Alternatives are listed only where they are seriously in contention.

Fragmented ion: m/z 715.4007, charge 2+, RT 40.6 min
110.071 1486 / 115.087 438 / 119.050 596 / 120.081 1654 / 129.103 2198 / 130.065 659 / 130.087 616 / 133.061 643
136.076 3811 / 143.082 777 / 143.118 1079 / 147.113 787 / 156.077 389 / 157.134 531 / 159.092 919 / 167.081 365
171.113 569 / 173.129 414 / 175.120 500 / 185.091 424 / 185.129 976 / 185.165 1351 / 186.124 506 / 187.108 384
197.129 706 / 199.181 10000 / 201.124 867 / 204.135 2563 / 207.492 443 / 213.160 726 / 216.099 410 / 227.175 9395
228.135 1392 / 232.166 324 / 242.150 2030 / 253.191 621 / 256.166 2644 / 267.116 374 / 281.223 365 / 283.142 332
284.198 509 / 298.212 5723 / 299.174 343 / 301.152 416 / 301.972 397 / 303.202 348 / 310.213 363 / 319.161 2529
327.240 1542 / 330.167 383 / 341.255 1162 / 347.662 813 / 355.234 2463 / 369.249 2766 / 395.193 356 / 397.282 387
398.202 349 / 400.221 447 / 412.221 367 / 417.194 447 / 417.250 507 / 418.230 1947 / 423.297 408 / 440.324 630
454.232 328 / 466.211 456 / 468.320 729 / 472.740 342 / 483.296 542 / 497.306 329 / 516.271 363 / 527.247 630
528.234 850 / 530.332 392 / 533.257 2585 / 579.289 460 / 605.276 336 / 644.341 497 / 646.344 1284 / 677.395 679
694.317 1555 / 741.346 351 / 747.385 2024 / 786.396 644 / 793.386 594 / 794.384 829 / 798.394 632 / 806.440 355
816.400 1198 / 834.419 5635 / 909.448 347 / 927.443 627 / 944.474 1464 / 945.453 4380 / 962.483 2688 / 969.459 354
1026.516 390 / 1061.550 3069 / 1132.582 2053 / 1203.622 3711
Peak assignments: y1 (147.113) | y2 (204.135) | y3 (319.161) | y4 (418.230) | y5 (533.257) | y6 (646.344) | y7 (747.385) | y8 (834.419) | y9 (962.483) | y10 (1061.550) | y11 (1132.582) | y12 (1203.622) | b2 (227.175) | b3 (298.212) | b4 (369.249) | b5 (468.320) | y1-H2O (129.103) | y1-NH3 (130.087) | y2-H2O (186.124) | y2-NH3 (187.108) | y3-H2O (301.152) | y4-H2O (400.221) | y9-H2O (944.474) | y9-NH3 (945.453) | y9-H2O 2+ (472.740) | a2 (199.181) | a4 (341.255) | a5 (440.324) | AA-CO internal (115.087) | AA internal (143.082) | AV-CO internal (143.118) | LA-CO internal (157.134) | AV internal (171.113) | LA internal (185.129) | QS internal (216.099) | VQ internal (228.135) | AAV internal (242.150) | LAA internal (256.166) | TLD internal (330.167) | LAAV internal (355.234)
Potential peptides: {"ILAAVQSTLDVDGK": 0.99}
Mods: none; Molecular formula: C62H108N16O22; Backbone bonds with an ion: 12 of 13; Neutral mass: 1428.787 Da

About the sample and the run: The protein sample was treated with trypsin for digestion. The fragmentation method was HCD, and the measurements were made on Q Exactive.